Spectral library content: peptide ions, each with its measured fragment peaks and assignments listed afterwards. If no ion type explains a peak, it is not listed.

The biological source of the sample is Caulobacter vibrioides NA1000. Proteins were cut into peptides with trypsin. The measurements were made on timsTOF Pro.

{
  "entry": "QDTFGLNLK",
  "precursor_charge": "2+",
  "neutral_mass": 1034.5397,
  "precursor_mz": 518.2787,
  "MZ": [374.237, 509.273, 532.205, 544.344, 691.417, 758.344, 775.426, 792.458, 907.492],
  "h": [82, 402, 118, 1000, 588, 171, 81, 254, 76],
  "annotation": ["y3", "prec-H2O++", "b5-NH3", "y5", "y6", "b7-H2O", "y7-NH3", "y7", "y8"]
}
Reliability: very high, 99%

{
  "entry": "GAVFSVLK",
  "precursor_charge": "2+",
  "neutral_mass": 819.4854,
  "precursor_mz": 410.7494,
  "MZ": [260.197, 334.176, 433.243, 446.297, 593.366, 692.435],
  "h": [181, 362, 102, 772, 1000, 145],
  "annotation": ["y2", "int VFS", "int VFSV", "y4", "y5", "y6"]
}
Reliability: very high, 99%